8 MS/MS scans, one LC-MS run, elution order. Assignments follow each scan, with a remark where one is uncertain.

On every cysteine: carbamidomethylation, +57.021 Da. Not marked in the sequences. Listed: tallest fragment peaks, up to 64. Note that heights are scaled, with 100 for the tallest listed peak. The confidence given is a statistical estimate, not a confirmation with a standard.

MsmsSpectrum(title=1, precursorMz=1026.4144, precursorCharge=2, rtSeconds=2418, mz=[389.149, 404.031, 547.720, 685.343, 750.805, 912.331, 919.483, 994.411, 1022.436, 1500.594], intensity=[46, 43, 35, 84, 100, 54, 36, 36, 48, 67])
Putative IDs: {"IDCYPDEHGASEANCSAR": "60%"}
Peak annotations:
389.149  b_3
750.805  y_14++
1022.436  y_10
1500.594  y_14

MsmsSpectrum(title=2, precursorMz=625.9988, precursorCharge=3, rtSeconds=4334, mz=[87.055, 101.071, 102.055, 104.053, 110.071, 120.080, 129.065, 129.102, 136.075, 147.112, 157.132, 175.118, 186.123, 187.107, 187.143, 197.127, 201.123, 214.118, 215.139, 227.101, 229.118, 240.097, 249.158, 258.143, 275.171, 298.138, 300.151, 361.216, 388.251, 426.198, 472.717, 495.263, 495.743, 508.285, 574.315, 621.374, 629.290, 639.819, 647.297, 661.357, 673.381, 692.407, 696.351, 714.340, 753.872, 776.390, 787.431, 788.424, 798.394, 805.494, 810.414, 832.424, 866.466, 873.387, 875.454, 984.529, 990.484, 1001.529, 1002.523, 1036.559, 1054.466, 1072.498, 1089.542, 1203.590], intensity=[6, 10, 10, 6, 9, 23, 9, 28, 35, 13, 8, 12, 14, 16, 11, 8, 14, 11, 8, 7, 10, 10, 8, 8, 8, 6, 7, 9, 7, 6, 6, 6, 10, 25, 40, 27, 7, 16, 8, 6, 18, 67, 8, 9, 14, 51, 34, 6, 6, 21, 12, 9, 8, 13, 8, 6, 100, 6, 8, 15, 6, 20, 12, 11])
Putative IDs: {"YIRDIDVDVNVGEIQK": "99%"}
Modified residues: none
Peak annotations:
87.055  immonium N
101.071  immonium Q
102.055  immonium E
129.102  y_1-H2O
136.075  immonium Y
147.112  y_1
249.158  a_2
258.143  y_2-NH3
275.171  y_2
300.151  int GEI
388.251  y_3
495.743  b_8++
574.315  y_5
661.357  b_5
673.381  y_6
776.390  b_6
787.431  y_7
875.454  b_7
990.484  b_8
1001.529  y_9
1089.542  b_9
1203.590  b_10

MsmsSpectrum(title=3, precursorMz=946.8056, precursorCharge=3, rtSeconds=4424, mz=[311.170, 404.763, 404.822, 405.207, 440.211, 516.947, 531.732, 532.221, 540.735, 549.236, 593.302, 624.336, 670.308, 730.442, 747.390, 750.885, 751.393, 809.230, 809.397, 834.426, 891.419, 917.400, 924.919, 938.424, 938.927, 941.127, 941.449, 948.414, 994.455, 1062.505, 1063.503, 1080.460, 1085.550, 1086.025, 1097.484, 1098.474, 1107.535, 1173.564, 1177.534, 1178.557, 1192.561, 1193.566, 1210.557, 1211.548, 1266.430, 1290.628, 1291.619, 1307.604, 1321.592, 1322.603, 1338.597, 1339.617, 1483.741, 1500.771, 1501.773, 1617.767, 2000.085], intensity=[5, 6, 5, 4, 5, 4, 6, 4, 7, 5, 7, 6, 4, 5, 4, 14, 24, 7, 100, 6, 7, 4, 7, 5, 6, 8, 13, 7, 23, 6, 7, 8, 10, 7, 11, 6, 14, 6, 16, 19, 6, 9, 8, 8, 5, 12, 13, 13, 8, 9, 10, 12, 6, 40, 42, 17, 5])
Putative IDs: {"QDLHVSDSQSLQPLLDCGDNEIKVK": "90%"}
Modified residues: only the fixed ones
Peak annotations:
540.735  b_10-NH3++
549.236  b_10++
593.302  b_5
730.442  y_6
750.885  y_13++
751.393  y_13++ isotope
941.127  prec-NH3+++
1062.505  y_9
1063.503  y_9 isotope
1080.460  b_10-NH3
1097.484  b_10
1177.534  y_10
1192.561  b_11-H2O
1193.566  b_11-NH3
1210.557  b_11
1290.628  y_11
1321.592  b_12-NH3
1322.603  b_12-NH3 isotope
1338.597  b_12
1483.741  y_13-NH3
1500.771  y_13
1501.773  y_13 isotope

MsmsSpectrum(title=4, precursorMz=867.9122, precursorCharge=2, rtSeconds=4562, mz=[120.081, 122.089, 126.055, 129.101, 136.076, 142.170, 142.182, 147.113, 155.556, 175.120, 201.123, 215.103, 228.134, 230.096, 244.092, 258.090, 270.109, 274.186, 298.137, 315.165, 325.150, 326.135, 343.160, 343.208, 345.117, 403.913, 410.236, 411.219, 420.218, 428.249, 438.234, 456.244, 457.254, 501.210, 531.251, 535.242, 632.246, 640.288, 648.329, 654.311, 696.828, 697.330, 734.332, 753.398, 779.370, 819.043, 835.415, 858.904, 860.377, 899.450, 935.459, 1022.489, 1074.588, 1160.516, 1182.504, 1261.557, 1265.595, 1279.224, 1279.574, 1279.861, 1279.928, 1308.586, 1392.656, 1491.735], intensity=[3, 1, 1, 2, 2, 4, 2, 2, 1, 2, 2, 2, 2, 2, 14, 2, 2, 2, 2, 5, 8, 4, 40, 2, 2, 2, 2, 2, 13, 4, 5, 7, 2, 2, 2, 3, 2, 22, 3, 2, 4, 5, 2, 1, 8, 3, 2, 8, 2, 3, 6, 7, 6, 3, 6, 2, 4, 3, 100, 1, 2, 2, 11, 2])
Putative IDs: {"QDVLPCSGVMLDGTSR": "99%"}
Modified residues: only the fixed ones
Peak annotations:
175.120  y_1
215.103  int DV
230.096  int PC-CO
244.092  b_2
258.090  int PC
315.165  a_3
325.150  b_3-H2O
326.135  b_3-NH3
343.160  b_3
420.218  y_4
428.249  a_4
438.234  b_4-H2O
456.244  b_4
501.210  int PCSGV
535.242  y_5
640.288  y_12++
648.329  y_6
696.828  y_13++
697.330  y_13++ isotope
779.370  y_7
858.904  prec-H2O++
935.459  y_9
1022.489  y_10
1261.557  y_12-H2O
1279.574  y_12
1392.656  y_13
1491.735  y_14

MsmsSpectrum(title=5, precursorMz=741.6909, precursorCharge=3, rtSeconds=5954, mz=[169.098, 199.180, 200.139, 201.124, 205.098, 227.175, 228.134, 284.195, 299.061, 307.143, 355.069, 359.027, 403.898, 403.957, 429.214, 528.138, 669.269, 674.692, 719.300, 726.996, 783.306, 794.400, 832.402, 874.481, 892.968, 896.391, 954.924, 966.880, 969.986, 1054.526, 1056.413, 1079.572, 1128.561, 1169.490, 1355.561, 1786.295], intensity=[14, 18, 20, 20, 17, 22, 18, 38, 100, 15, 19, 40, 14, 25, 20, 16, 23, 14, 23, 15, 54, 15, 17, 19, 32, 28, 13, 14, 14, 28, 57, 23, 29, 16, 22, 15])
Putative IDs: {"GLIINLEDGEICLNSM[Oxidation]QCK": "90%"}
Modified residues: oxidation on M16
Peak annotations:
284.195  b_3
307.143  y_2
669.269  y_5
783.306  y_6
896.391  y_7
1054.526  b_10
1056.413  y_8
1169.490  y_9
1355.561  y_11

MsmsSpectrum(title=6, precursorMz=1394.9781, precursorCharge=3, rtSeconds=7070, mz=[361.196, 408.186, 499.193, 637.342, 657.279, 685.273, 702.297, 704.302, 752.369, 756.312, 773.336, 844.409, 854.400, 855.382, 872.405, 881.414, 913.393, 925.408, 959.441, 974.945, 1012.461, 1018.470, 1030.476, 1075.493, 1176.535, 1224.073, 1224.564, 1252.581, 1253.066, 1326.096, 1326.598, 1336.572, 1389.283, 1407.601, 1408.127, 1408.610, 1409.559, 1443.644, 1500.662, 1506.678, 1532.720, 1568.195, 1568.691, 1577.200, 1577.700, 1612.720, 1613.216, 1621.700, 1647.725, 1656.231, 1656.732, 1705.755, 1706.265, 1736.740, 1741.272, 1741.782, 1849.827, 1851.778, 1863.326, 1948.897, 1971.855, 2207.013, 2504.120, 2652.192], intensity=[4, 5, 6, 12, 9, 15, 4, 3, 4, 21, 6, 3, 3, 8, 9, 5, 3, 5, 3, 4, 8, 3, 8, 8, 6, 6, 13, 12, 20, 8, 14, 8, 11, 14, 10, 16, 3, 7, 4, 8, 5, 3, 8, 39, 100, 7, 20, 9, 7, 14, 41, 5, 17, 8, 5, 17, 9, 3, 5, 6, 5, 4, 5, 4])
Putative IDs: {"QLGCGWAVSAPGNAYFGPGSGSIVLDDVACTGHEDYLWR": "99%"}
Modified residues: only the fixed ones
Peak annotations:
361.196  y_2
499.193  b_5-NH3
637.342  y_4
685.273  b_6-NH3
702.297  b_6
704.302  y_11++
752.369  y_5
756.312  b_7-NH3
773.336  b_7
844.409  a_8
854.400  b_8-H2O
855.382  b_8-NH3
872.405  b_8
881.414  y_6
925.408  y_15++
959.441  b_9
974.945  y_16++
1012.461  b_10-H2O
1018.470  y_7
1030.476  b_10
1075.493  y_8
1176.535  y_9
1224.073  y_22++
1252.581  y_23++
1326.096  y_24++
1326.598  y_24++ isotope
1336.572  y_10
1389.283  prec-NH3+++
1407.601  y_11
1408.610  y_11 isotope
1506.678  y_12
1568.195  y_29-H2O++
1568.691  y_29-NH3++
1577.200  y_29++
1577.700  y_29++ isotope
1612.720  y_30++
1613.216  y_30++ isotope
1621.700  y_13
1647.725  y_31-NH3++
1656.231  y_31++
1656.732  y_31++ isotope
1736.740  y_14
1849.827  y_15
1948.897  y_16
2504.120  y_23

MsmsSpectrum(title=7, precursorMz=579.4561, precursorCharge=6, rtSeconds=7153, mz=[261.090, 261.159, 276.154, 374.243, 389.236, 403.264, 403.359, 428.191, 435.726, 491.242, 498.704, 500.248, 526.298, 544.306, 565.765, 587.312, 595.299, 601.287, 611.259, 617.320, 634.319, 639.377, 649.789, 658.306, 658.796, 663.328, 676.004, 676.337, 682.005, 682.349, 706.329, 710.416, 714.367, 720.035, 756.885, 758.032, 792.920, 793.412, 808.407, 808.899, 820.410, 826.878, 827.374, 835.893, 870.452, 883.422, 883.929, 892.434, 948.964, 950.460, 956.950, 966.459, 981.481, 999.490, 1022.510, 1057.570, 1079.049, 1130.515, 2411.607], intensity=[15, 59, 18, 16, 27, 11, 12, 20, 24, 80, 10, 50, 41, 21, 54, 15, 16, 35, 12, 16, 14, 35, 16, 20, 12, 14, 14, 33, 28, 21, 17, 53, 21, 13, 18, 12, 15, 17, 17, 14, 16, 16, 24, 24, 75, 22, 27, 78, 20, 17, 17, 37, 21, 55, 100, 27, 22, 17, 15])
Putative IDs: {"IFLQDIKKPDRDDWESGLNAMECALHLEK": "99%"}
Modified residues: only the fixed ones
Peak annotations:
261.090  int ME
261.159  b_2
276.154  y_2
374.243  b_3
389.236  y_3
435.726  y_7++
491.242  y_8-H2O++
500.248  y_8++
526.298  y_4
565.765  y_9++
601.287  y_10++
617.320  b_5
639.377  y_5
649.789  y_11-NH3++
658.306  y_11++
682.005  b_17+++
706.329  y_12-NH3++
710.416  y_6
792.920  b_13++
870.452  y_7
981.481  y_8-H2O
999.490  y_8
1022.510  b_17++
1079.049  b_18++
1130.515  y_9

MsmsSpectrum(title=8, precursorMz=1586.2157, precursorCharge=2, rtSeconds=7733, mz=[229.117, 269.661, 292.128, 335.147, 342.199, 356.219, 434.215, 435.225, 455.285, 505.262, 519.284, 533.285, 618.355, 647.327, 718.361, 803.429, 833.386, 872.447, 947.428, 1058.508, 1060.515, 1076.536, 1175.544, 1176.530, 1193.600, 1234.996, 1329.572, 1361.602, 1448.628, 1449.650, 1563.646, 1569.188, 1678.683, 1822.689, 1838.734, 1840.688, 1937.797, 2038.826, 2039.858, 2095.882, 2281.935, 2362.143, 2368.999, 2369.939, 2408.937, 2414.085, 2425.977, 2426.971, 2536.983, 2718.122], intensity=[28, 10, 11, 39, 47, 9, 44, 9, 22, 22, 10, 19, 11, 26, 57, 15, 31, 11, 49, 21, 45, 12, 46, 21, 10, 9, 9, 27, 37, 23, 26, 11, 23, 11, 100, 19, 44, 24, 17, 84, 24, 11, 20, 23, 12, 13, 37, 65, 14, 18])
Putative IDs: {"VEILYQGSWGTVCDDSWDLNDANVVCR": "99%"}
Modified residues: only the fixed ones
Peak annotations:
229.117  b_2
292.128  int YQ
335.147  y_2
342.199  b_3
356.219  int EIL
434.215  y_3
455.285  b_4
533.285  y_4
618.355  b_5
647.327  y_5
718.361  y_6
803.429  b_7
833.386  y_7
872.447  b_8-H2O
947.428  y_8
1058.508  b_9-H2O
1060.515  y_9
1076.536  b_9
1175.544  y_10
1361.602  y_11
1448.628  y_12
1563.646  y_13
1678.683  y_14
1838.734  y_15
1937.797  y_16
2038.826  y_17
2095.882  y_18
2281.935  y_19
2368.999  y_20
2408.937  y_21-NH3
2425.977  y_21
2426.971  y_21 isotope
2536.983  y_22-NH3

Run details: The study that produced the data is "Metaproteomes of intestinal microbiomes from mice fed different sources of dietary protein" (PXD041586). Conditions of this sample: strain: C57BL/6J; material: feces; treatment: 20% casein protein diet. The peptides come from proteins digested with trypsin. Instrument and fragmentation method: Q Exactive HF, HCD.